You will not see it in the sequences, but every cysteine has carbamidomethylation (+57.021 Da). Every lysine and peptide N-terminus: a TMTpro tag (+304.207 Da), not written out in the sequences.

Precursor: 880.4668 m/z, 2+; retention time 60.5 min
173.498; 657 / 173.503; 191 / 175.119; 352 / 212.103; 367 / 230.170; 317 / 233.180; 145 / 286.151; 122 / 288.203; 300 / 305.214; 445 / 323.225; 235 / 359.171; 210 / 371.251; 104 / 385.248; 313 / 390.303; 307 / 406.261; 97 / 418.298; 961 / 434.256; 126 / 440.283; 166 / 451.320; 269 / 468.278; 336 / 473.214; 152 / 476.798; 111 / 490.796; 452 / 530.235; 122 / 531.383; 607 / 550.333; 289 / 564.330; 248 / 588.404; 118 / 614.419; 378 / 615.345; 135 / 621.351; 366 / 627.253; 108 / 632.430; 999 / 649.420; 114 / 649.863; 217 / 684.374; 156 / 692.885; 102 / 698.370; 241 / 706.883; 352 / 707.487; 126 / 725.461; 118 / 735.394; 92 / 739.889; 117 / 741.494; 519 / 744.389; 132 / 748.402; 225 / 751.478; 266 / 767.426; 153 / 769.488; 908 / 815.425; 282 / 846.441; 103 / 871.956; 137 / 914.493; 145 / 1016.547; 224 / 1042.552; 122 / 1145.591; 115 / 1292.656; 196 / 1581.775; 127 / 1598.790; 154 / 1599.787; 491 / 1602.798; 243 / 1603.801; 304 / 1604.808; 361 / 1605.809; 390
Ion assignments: 175.119 = y1 +R, 846.441 = y7, 1016.547 = y9 +AV, 1145.591 = y10 +E, 1292.656 = y11 +F, 468.278 = b1 +Y, 615.345 = b2 +F, 744.389 = b3 +E, 815.425 = b4 +A, 914.493 = b5 +V, 1042.552 = b6 +Q, 286.151 = y2-NH3, 440.283 = a1, 871.956 = prec-NH3(2+), 305.214 = cleaved tag
Candidate peptides: {"YFEAVQLSSQQR": "90%"}
Modifications: only the fixed ones | Elemental formula: C72[13C]7H123N19[15N]2O24 | Error: -2.0 ppm | Cleavages seen: 7 of 11 | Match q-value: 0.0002 | Protein: E3 ubiquitin-protein ligase (Ubr1, D5MTG9) | Protein positions: 1174-1185 | Species: Rattus norvegicus | Measured neutral mass: 1758.919 Da

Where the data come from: The sample was obtained from Rattus norvegicus. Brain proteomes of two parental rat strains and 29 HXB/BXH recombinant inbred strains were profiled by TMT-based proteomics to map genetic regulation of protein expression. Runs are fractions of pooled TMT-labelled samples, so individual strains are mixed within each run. Recorded for this sample: material: whole brain. The sample was digested using trypsin. Instrument: Orbitrap Fusion; fragmentation: HCD.